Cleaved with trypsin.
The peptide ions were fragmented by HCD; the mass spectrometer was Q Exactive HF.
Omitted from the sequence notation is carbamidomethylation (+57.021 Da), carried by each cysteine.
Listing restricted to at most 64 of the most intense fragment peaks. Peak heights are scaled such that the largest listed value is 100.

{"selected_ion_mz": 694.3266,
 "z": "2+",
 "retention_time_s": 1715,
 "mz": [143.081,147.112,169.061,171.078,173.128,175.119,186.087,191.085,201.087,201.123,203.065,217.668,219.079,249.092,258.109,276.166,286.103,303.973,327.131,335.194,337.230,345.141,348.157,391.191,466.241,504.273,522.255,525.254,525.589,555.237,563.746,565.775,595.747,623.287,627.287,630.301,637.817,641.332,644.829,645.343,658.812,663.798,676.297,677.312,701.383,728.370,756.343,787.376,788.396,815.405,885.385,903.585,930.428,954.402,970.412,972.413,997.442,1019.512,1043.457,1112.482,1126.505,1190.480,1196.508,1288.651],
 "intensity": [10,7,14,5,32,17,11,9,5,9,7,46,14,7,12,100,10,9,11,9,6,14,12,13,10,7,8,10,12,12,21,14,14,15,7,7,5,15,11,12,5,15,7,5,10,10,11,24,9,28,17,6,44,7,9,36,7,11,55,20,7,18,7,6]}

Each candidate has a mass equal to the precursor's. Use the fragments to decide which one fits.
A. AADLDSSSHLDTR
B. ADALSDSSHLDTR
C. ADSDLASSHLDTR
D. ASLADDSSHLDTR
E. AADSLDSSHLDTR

Option: E; peptide: AADSLDSSHLDTR.

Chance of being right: 99%
Fragment matches:
- 175.119: y1
- 276.166: y2
- 391.191: y3
- 504.273: y4
- 641.332: y5
- 728.370: y6
- 815.405: y7
- 930.428: y8
- 522.255: y9++
- 565.775: y10++
- 623.287: y11++
- 658.812: y12++
- 143.081: b2
- 258.109: b3
- 345.141: b4
- 997.442: b10
- 1112.482: b11
- 327.131: b4-H2O
- 555.237: b6-H2O